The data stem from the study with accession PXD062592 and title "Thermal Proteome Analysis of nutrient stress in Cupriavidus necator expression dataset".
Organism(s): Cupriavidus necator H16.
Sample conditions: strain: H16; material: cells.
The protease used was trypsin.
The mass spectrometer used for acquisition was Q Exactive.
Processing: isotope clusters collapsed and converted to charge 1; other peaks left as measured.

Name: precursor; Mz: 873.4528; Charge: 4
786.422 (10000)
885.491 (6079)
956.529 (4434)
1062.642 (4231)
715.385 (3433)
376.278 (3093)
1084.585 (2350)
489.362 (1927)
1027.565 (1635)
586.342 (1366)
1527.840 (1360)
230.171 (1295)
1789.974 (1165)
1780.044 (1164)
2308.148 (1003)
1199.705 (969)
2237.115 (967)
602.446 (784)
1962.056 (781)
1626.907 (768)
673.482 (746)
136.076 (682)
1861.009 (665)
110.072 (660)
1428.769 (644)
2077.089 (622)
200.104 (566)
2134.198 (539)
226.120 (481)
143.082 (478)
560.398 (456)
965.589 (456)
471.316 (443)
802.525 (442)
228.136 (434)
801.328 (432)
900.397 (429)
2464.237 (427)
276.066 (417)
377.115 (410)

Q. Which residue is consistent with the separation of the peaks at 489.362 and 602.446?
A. For a gap of 113.084, the match is leucine or isoleucine (L/I), with residue mass 113.084.

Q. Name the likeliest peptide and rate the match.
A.
#1 [+229.1629]-GLADEAVAAGVAC[+57.0215]DTAYVVNDHPYEAIIK[+229.1629] [99%]

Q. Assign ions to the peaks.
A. 376.278 y_1, 489.362 y_2, 602.446 y_3, 673.482 y_4, 802.525 y_5, 965.589 y_6, 1062.642 y_7, 1199.705 y_8, 1428.769 y_10, 1527.840 y_11, 1626.907 y_12, 1789.974 y_13, 1861.009 y_14, 1962.056 y_15, 2077.089 y_16, 2237.115 y_17, 2308.148 y_18, 2464.237 y_20, 471.316 b_3, 586.342 b_4, 715.385 b_5, 786.422 b_6, 885.491 b_7, 956.529 b_8, 1027.565 b_9, 1084.585 b_10, 143.082 internal AA, 200.104 internal AAG, 228.136 internal AGV, 276.066 internal C[+57.0215]D, 377.115 internal C[+57.0215]DT, 110.072 imm. H, 136.076 imm. Y, 230.171 cleaved tag

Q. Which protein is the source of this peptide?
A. Universal stress protein (H16_A2649, Q0K8E2), residues 73 to 101.

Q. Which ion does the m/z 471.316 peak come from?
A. m/z 471.316 is due to b_3, that is, the first 3 residues (GLA), charge 1+.